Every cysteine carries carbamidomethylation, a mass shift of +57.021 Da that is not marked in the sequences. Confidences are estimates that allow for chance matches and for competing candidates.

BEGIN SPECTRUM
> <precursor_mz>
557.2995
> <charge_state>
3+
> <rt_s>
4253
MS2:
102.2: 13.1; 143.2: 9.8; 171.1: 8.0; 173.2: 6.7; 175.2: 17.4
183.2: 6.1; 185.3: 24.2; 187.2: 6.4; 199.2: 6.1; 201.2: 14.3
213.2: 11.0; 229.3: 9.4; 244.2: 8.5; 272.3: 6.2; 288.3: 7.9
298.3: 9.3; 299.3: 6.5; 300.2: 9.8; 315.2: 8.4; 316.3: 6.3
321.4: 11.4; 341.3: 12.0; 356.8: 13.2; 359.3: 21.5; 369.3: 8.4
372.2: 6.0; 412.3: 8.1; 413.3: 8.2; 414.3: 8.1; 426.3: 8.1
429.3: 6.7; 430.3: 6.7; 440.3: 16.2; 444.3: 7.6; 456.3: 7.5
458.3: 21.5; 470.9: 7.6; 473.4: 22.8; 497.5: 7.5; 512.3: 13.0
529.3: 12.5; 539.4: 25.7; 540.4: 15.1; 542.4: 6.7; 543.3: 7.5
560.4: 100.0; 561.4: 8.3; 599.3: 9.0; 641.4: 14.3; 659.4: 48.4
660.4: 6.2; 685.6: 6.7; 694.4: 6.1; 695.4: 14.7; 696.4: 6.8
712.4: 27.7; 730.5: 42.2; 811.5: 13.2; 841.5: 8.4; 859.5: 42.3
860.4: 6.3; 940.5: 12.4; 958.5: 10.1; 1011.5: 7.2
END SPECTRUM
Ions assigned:
560.4  y5
659.4  y6
859.5  y8
730.5  y7
712.4  b7
185.3  a2
473.4  y4
359.3  y3
175.2  y1
695.4  b7-NH3
641.4  b6
811.5  b8
512.3  b5
940.5  b9
341.3  y3-H2O
213.2  b2
958.5  y9
599.3  b12 2+
841.5  y8-H2O
561.4  y5 isotope
288.3  y2
456.3  y4-NH3
543.3  y5-NH3
1011.5  b10
696.4  b7-NH3 isotope
542.4  y5-H2O
860.4  y8 isotope
660.4  y6 isotope
694.4  b7-H2O
Match: VIGQNEAVEAVSNAIR
Est. probability: 99%
Elemental formula: C70H120N22O25
Explained intensity: 61%
Precursor neutral mass: 1668.877 Da
Residues the ladder does not order: V1-I2, G3-N5

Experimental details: Conditions of this sample: organism: Salmonella enterica serovar Typhimurium; material: cells; medium: M9CA medium with glucose. Peptides were produced with trypsin as the protease. Spectrometer: Orbitrap Fusion Lumos. Expect fragment mass errors of up to 0.5 m/z.